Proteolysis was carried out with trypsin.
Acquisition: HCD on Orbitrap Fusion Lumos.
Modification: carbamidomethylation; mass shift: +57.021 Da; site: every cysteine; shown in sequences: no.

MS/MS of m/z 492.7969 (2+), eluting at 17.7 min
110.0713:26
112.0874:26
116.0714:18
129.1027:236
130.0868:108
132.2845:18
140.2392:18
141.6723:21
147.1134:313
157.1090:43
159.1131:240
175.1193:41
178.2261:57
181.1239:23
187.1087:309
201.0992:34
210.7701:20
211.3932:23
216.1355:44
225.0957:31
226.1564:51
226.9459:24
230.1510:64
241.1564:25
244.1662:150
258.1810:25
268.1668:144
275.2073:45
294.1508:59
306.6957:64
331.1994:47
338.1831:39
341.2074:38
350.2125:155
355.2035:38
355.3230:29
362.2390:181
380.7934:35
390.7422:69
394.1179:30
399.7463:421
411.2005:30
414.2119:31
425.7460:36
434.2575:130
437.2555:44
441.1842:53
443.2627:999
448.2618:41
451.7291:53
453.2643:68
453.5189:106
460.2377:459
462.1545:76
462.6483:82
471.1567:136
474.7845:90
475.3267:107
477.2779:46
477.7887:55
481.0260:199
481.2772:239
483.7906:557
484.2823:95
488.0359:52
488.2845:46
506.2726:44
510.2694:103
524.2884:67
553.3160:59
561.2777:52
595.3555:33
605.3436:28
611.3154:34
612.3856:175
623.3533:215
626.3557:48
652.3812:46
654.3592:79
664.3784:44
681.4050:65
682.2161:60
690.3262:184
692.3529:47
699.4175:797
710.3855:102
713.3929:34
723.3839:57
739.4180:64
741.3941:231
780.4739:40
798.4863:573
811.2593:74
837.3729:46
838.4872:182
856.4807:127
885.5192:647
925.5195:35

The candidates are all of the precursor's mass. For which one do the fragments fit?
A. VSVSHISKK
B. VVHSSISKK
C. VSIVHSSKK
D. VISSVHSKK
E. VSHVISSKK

A fits best. The matched b and y ions number 17 for A, 10 for B, 11 for C, 8 for D and 11 for E.

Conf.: high
Fragment annotation: y1 (147.1134), y2 (275.2073), y3 (362.2390), y4 (475.3267), y5 (612.3856), y5++ (306.6957), y6 (699.4175), y6++ (350.2125), y7 (798.4863), y7++ (399.7463), y8 (885.5192), y8++ (443.2627), b2 (187.1087), b5 (510.2694), b6 (623.3533), b7 (710.3855), b8 (838.4872), y1-H2O (129.1027), y1-NH3 (130.0868), y5-NH3 (595.3555), y6-H2O (681.4050), y6-H2O++ (341.2074), y7-H2O (780.4739), y7-H2O++ (390.7422), y8-H2O++ (434.2575), b3-H2O (268.1668), b6-H2O (605.3436), a2 (159.1131), a3 (258.1810), prec-H2O++ (483.7906), prec-NH3++ (484.2823), internal SK (216.1355), internal SHI (338.1831), internal SVSH (411.2005), internal VSHI (437.2555), Imm-H (110.0713)